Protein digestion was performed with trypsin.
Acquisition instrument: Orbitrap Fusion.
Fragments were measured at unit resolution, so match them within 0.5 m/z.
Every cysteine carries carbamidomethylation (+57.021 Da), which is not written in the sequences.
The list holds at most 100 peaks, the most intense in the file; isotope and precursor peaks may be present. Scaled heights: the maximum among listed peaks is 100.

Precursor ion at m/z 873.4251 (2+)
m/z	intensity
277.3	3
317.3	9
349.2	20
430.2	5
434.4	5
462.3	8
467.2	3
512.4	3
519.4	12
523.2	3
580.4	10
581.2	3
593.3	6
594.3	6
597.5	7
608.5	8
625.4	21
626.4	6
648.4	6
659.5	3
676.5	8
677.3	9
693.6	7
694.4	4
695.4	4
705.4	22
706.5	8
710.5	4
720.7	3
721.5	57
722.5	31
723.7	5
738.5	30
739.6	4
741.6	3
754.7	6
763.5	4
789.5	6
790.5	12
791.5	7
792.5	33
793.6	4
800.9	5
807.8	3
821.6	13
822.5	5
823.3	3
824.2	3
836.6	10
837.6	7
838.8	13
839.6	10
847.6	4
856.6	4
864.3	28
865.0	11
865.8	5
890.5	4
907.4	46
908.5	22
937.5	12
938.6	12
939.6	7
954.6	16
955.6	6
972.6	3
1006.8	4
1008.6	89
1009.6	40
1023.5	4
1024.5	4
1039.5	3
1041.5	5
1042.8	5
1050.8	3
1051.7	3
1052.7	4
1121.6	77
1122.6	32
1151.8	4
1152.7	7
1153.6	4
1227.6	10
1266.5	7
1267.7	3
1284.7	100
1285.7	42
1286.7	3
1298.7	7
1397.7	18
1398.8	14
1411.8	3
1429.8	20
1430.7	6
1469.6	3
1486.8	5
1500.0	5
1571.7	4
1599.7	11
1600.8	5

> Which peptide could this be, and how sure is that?
* YGQIYLTDSGEAMGIK, 0.99

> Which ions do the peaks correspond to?
317.3 (y3); 349.2 (b3); 434.4 (a4); 462.3 (b4); 519.4 (y5); 608.5 (b5-NH3); 625.4 (b5); 626.4 (b5 13C); 648.4 (y6); 705.4 (y7); 706.5 (y7 13C); 710.5 (a6); 721.5 (b6-NH3); 722.5 (b6-NH3 13C); 738.5 (b6); 739.6 (b6 13C); 763.5 (y14++); 792.5 (y8); 793.6 (y8 13C); 821.6 (b7-H2O); 864.3 (p-H2O++); 890.5 (y9-NH3); 907.4 (y9); 908.5 (y9 13C); 937.5 (b8-NH3); 954.6 (b8); 955.6 (b8 13C); 1008.6 (y10); 1009.6 (y10 13C); 1023.5 (b9-H2O); 1024.5 (b9-NH3); 1041.5 (b9); 1121.6 (y11); 1122.6 (y11 13C); 1227.6 (b11); 1284.7 (y12); 1285.7 (y12 13C); 1298.7 (b12); 1397.7 (y13); 1398.8 (y13 13C); 1429.8 (b13); 1430.7 (b13 13C); 1469.6 (b14-NH3); 1486.8 (b14); 1599.7 (b15); 1600.8 (b15 13C)

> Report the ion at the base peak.
What appears at m/z 1284.7 is y12, namely the last 12 residues (YLTDSGEAMGIK), charge 1+.

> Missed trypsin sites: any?
Missed cleavages: none.